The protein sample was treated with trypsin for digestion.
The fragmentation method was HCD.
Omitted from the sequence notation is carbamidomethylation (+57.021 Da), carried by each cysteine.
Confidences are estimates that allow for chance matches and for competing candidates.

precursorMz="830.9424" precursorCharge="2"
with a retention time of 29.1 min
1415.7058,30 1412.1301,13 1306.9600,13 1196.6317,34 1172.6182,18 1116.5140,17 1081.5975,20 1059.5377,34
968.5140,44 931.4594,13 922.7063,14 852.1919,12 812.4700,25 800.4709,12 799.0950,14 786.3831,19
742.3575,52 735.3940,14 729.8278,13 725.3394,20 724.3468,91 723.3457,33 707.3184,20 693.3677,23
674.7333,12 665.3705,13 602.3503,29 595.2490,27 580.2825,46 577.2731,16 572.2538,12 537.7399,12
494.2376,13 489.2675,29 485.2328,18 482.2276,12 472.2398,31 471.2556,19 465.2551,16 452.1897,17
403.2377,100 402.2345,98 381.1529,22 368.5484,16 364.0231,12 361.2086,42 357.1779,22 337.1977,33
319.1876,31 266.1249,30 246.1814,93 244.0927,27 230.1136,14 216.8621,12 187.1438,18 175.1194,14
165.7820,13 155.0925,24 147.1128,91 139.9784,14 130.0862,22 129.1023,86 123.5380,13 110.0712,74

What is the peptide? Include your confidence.
  KAHQDIHTQLQDVK	almost certain, 99%

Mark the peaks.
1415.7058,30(b(12)) 1412.1301,13(none) 1306.9600,13(none) 1196.6317,34(y(10)) 1172.6182,18(b(10)) 1116.5140,17(none) 1081.5975,20(y(9)) 1059.5377,34(b(9))
968.5140,44(y(8)) 931.4594,13(none) 922.7063,14(none) 852.1919,12(none) 812.4700,25(none) 800.4709,12(none) 799.0950,14(none) 786.3831,19(none)
742.3575,52(none) 735.3940,14(none) 729.8278,13(none) 725.3394,20(none) 724.3468,91(none) 723.3457,33(none) 707.3184,20(none) 693.3677,23(b(6))
674.7333,12(none) 665.3705,13(a(6)) 602.3503,29(y(5)) 595.2490,27(none) 580.2825,46(b(5)) 577.2731,16(none) 572.2538,12(none) 537.7399,12(none)
494.2376,13(HQDI internal) 489.2675,29(y(4)) 485.2328,18(QLQD internal) 482.2276,12(none) 472.2398,31(y(4)-NH3) 471.2556,19(y(4)-H2O) 465.2551,16(b(4)) 452.1897,17(AHQD internal)
403.2377,100(none) 402.2345,98(none) 381.1529,22(HQD internal) 368.5484,16(none) 364.0231,12(none) 361.2086,42(y(3)) 357.1779,22(QDI internal) 337.1977,33(b(3))
319.1876,31(b(3)-H2O) 266.1249,30(HQ internal) 246.1814,93(y(2)) 244.0927,27(QD internal) 230.1136,14(TQ internal) 216.8621,12(none) 187.1438,18(none) 175.1194,14(none)
165.7820,13(none) 155.0925,24(none) 147.1128,91(y(1)) 139.9784,14(none) 130.0862,22(y(1)-NH3) 129.1023,86(y(1)-H2O) 123.5380,13(none) 110.0712,74(imm. H)

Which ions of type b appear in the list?
b3, b4, b5, b6, b9, b10 and b12.

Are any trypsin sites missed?
1, after K1.

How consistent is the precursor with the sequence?
The theoretical value, m/z 830.9419, yields a relative error of +0.6 ppm.